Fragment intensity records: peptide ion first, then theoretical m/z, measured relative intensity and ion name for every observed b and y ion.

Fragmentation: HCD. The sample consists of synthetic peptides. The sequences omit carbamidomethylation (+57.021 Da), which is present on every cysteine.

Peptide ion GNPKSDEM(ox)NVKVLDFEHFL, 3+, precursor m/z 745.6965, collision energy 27
* 132.102:138 <y(1)>
* 172.072:355 <b(2)>
* 269.124:71 <b(3)>
* 279.170:477 <y(2)>
* 397.219:70 <b(4)>
* 416.229:518 <y(3)>
* 438.182:61 <b(8)++>
* 484.251:38 <b(5)>
* 495.203:167 <b(9)++>
* 544.737:64 <b(10)++>
* 545.272:99 <y(4)>
* 574.311:117 <y(9)++>
* 599.278:67 <b(6)>
* 608.785:58 <b(11)++>
* 623.845:46 <y(10)++>
* 658.319:378 <b(12)++>
* 680.867:51 <y(11)++>
* 692.340:299 <y(5)>
* 714.861:132 <b(13)++>
* 754.384:116 <y(12)++>
* 772.375:443 <b(14)++>
* 807.367:218 <y(6)>
* 818.906:140 <y(13)++>
* 845.909:62 <b(15)++>
* 875.356:53 <b(8)>
* 876.419:127 <y(14)++>
* 910.430:966 <b(16)++>
* 919.935:794 <y(15)++>
* 920.451:1000 <y(7)>
* 978.960:263 <b(17)++>
* 983.983:225 <y(16)++>
* 989.399:148 <b(9)>
* 1019.520:470 <y(8)>
* 1032.509:435 <y(17)++>
* 1088.468:222 <b(10)>
* 1147.615:348 <y(9)>

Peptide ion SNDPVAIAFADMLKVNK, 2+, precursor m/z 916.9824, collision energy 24
* 147.113:61 <y(1)>
* 261.156:76 <y(2)>
* 317.109:74 <b(3)>
* 488.319:56 <y(4)>
* 513.230:70 <b(5)>
* 584.267:262 <b(6)>
* 697.352:273 <b(7)>
* 732.444:86 <y(6)>
* 758.931:1000 <y(14)++>
* 768.389:103 <b(8)>
* 816.445:165 <y(15)++>
* 915.457:75 <b(9)>
* 918.508:85 <y(8)>
* 1065.576:226 <y(9)>
* 1136.613:359 <y(10)>
* 1320.734:110 <y(12)>

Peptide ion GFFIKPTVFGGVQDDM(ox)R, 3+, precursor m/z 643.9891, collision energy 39
* 175.119:283 <y(1)>
* 205.097:575 <b(2)>
* 322.154:646 <y(2)>
* 340.637:49 <y(5)++>
* 352.166:1000 <b(3)>
* 390.171:33 <y(6)++>
* 437.181:235 <y(3)>
* 465.250:186 <b(4)>
* 552.208:426 <y(4)>
* 593.345:47 <b(5)>
* 680.267:654 <y(5)>
* 779.335:43 <y(6)>
* 791.445:140 <b(7)>
* 836.357:113 <y(7)>
* 890.513:362 <b(8)>
* 893.378:391 <y(8)>
* 1040.447:122 <y(9)>
* 1151.625:127 <b(11)>
* 1337.615:47 <y(12)>

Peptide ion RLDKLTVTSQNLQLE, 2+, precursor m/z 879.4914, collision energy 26
* 148.060:74 <y(1)>
* 261.145:123 <y(2)>
* 270.192:28 <b(2)>
* 385.219:144 <b(3)>
* 389.203:146 <y(3)>
* 502.287:45 <y(4)>
* 513.314:56 <b(4)>
* 571.830:25 <b(10)++>
* 616.330:32 <y(5)>
* 626.398:132 <b(5)>
* 628.852:190 <b(11)++>
* 685.394:343 <b(12)++>
* 727.446:90 <b(6)>
* 744.389:32 <y(6)>
* 749.423:1000 <b(13)++>
* 805.965:572 <b(14)++>
* 826.515:260 <b(7)>
* 831.421:35 <y(7)>
* 927.562:129 <b(8)>
* 932.468:59 <y(8)>
* 1014.594:39 <b(9)>
* 1142.653:108 <b(10)>
* 1245.668:14 <y(11)>
* 1256.696:96 <b(11)>
* 1369.780:214 <b(12)>
* 1373.763:30 <y(12)>
* 1497.838:40 <b(13)>

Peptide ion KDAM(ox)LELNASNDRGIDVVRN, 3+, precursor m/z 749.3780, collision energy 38
* 133.061:174 <y(1)>
* 244.129:363 <b(2)>
* 289.162:130 <y(2)>
* 315.166:192 <b(3)>
* 388.230:118 <y(3)>
* 462.202:41 <b(4)>
* 464.770:564 <y(8)++>
* 487.299:1000 <y(4)>
* 522.283:39 <y(9)++>
* 575.286:31 <b(5)>
* 579.305:82 <y(10)++>
* 602.326:231 <y(5)>
* 622.821:106 <y(11)++>
* 658.339:280 <y(12)++>
* 704.328:45 <b(6)>
* 715.361:369 <y(13)++>
* 771.903:468 <y(14)++>
* 772.431:428 <y(7)>
* 817.412:37 <b(7)>
* 836.424:689 <y(15)++>
* 880.418:66 <b(16)++>
* 892.966:434 <y(16)++>
* 928.532:59 <y(8)>
* 1059.516:55 <y(19)++>

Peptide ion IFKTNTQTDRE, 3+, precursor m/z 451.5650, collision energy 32
* 148.060:24 <y(1)>
* 260.622:13 <y(4)++>
* 261.160:71 <b(2)>
* 304.162:333 <y(2)>
* 353.200:22 <b(6)++>
* 375.175:10 <y(6)++>
* 389.255:14 <b(3)>
* 419.188:191 <y(3)>
* 490.302:29 <b(4)>
* 520.236:1000 <y(4)>
* 546.768:724 <y(9)++>
* 604.345:33 <b(5)>
* 620.302:593 <y(10)++>
* 648.295:341 <y(5)>
* 705.393:26 <b(6)>
* 749.342:195 <y(6)>
* 863.385:305 <y(7)>
* 964.433:911 <y(8)>
* 1092.528:16 <y(9)>

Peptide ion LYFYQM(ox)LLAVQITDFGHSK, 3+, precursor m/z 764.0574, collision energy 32
* 147.113:127 <y(1)>
* 277.155:890 <b(2)>
* 371.204:246 <y(3)>
* 424.223:184 <b(3)>
* 428.225:330 <y(4)>
* 575.294:538 <y(5)>
* 690.321:337 <y(6)>
* 715.345:164 <b(5)>
* 791.368:973 <y(7)>
* 862.380:315 <b(6)>
* 904.452:1000 <y(8)>
* 975.464:471 <b(7)>
* 1032.511:707 <y(9)>
* 1131.579:485 <y(10)>
* 1159.586:269 <b(9)>
* 1202.616:657 <y(11)>
* 1315.700:357 <y(12)>

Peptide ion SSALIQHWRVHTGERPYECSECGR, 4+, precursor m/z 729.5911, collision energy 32
* 175.071:135 <b(2)>
* 175.119:61 <y(1)>
* 246.108:306 <b(3)>
* 359.193:261 <b(4)>
* 392.171:67 <y(3)>
* 472.277:36 <b(5)>
* 540.291:50 <b(9)++>
* 579.907:43 <y(14)+++>
* 657.272:36 <y(10)++>
* 664.964:104 <y(16)+++>
* 726.990:372 <y(17)+++>
* 750.304:48 <y(12)++>
* 772.676:565 <y(18)+++>
* 800.828:101 <y(13)++>
* 815.363:992 <y(19)+++>
* 853.057:1000 <y(20)+++>
* 869.357:90 <y(14)++>
* 890.752:531 <y(21)+++>
* 914.431:424 <y(22)+++>
* 918.891:66 <y(15)++>
* 943.442:76 <y(23)+++>
* 1157.435:75 <y(9)>

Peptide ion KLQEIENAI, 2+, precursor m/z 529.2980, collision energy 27
* 132.102:768 <y(1)>
* 203.139:341 <y(2)>
* 242.186:84 <b(2)>
* 306.689:21 <b(5)++>
* 317.182:83 <y(3)>
* 370.245:231 <b(3)>
* 428.232:184 <b(7)++>
* 446.225:57 <y(4)>
* 463.751:388 <b(8)++>
* 499.287:178 <b(4)>
* 559.309:17 <y(5)>
* 612.372:546 <b(5)>
* 741.414:573 <b(6)>
* 855.457:1000 <b(7)>
* 926.494:995 <b(8)>